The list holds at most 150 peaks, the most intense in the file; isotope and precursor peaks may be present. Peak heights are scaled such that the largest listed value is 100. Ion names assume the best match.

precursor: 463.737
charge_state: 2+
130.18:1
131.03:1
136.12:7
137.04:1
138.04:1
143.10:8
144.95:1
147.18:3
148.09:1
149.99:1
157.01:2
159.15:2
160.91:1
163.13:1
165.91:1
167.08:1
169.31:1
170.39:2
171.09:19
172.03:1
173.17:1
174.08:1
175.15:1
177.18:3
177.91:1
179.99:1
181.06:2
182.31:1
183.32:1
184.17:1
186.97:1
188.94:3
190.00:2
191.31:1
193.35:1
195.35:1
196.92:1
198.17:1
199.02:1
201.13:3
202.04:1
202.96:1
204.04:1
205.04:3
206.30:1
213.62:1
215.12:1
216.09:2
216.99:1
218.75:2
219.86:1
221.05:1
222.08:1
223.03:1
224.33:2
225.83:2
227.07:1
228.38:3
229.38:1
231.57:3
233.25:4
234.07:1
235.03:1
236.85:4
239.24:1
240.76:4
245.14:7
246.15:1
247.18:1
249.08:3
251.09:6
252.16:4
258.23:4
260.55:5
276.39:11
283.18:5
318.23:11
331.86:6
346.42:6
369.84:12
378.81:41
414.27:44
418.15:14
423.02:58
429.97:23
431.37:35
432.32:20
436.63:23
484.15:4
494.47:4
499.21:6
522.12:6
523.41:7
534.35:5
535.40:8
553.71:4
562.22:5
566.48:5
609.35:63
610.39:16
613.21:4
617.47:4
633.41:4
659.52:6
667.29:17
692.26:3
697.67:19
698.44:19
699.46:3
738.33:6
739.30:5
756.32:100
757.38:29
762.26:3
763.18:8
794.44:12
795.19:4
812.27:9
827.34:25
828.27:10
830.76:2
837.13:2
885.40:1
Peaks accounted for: 147.18 is y1; 423.02 is y3; 609.35 is y5; 756.32 is y6; 378.81 is y6^2; 827.34 is y7; 414.27 is y7^2; 171.09 is b2; 318.23 is b3; 738.33 is y6-18; 369.84 is y6-18^2; 762.26 is b7-18; 143.10 is a2; 610.39 is y5 13C; 757.38 is y6 13C; 828.27 is y7 13C
Potential peptides:
  VAM(ox)SVFEK: secure
PTMs: oxidation on M3; Elemental formula: C41H67N9O13S; Intensity explained: 51%; Bond coverage: 5 of 7; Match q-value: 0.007; From protein: Antilisterial bacteriocin subtilosin biosynthesis protein AlbA (albA, P71011); Protein positions: 262-269; Observed mass: 925.459 Da

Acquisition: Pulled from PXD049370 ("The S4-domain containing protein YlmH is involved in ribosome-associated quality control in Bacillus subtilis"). Sample from Bacillus subtilis subsp. subtilis str. 168. Proteolytic enzyme: trypsin. Source instrument: Q Exactive Plus. Fragment masses are of low resolution, good to about 0.5 m/z.